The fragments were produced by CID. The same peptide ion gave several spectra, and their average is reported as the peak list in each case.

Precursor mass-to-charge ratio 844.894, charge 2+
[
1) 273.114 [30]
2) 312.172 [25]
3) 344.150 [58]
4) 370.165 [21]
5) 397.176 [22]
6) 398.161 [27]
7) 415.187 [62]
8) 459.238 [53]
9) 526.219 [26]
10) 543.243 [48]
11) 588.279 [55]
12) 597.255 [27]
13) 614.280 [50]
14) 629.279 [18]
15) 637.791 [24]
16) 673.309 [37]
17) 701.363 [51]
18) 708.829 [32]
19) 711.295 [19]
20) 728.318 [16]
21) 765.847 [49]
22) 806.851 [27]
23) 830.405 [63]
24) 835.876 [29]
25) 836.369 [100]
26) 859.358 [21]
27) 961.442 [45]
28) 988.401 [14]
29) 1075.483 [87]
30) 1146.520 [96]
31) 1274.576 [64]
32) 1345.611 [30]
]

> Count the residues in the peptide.
The peptide has 15 residues.

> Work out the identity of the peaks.
273.114 b3, 312.172 y2, 344.150 b4, 397.176 b5-H2O, 398.161 b5-NH3, 415.187 b5, 459.238 y3, 526.219 b6-NH3, 543.243 b6, 588.279 y4, 597.255 b7-NH3, 614.280 b7, 629.279 y10-NH3(2+), 637.791 y10(2+), 673.309 y11(2+), 701.363 y5, 708.829 y12(2+), 711.295 b8-NH3, 728.318 b8, 765.847 y13(2+), 830.405 y6, 835.876 parent-H2O(2+), 836.369 parent-NH3(2+), 859.358 b9, 961.442 y7, 988.401 b10, 1075.483 y8, 1146.520 y9, 1274.576 y10, 1345.611 y11

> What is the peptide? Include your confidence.
#1 SANAAQANMELEFHR (near certain)

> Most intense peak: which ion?
The ion at m/z 836.369 is parent-NH3(2+), corresponding to the whole peptide after loss of ammonia.

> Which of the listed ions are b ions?
b3, b4, b5, b6, b7, b8, b9 and b10.

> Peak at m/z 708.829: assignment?
m/z 708.829 is assigned as y12(2+), that is, the last 12 residues (AAQANMELEFHR), charge 2+.